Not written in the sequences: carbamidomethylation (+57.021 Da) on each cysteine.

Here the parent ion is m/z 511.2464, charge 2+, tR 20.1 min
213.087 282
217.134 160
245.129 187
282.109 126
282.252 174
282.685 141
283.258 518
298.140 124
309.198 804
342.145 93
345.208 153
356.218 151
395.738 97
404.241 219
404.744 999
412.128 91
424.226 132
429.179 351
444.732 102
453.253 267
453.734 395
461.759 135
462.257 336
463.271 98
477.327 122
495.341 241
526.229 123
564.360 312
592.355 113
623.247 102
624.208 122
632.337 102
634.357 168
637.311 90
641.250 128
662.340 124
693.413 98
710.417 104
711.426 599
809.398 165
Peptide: DPFS[Phospho]PDK[Label:2H(4)]K[Label:2H(4)], high
Molecular formula: C42H57[2H]8N10O17P | Monoisotopic mass: 1020.4769 Da | Mass error: +1.3 ppm | Cleavages seen: 6 of 7 | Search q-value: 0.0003 | Neutral mass: 1020.478 Da
Fragment annotation:
| m/z | ion |
|---|---|
| 213.087 | b2 |
| 217.134 | int. PF-CO |
| 245.129 | int. PF |
| 282.685 | y5-H3PO4²⁺ |
| 283.258 | y2 |
| 342.145 | b3-H2O |
| 345.208 | int. PDK[Label:2H(4)] |
| 356.218 | y6-H3PO4²⁺ |
| 404.744 | y7-H3PO4²⁺ |
| 412.128 | int. PFS[Phospho] |
| 429.179 | b4-H3PO4 |
| 444.732 | y7-H2O²⁺ |
| 453.734 | y7²⁺ |
| 462.257 | precursor-H3PO4²⁺ |
| 477.327 | y4-H2O |
| 495.341 | y4 |
| 526.229 | b5-H3PO4 |
| 564.360 | y5-H3PO4 |
| 624.208 | b5 |
| 641.250 | b6-H3PO4 |
| 662.340 | y5 |
| 711.426 | y6-H3PO4 |
| 809.398 | y6 |

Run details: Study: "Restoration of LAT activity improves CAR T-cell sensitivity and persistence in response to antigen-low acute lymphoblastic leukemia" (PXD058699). Taxon: Homo sapiens. Proteolysis: trypsin. Measured on Q Exactive HF-X (HCD).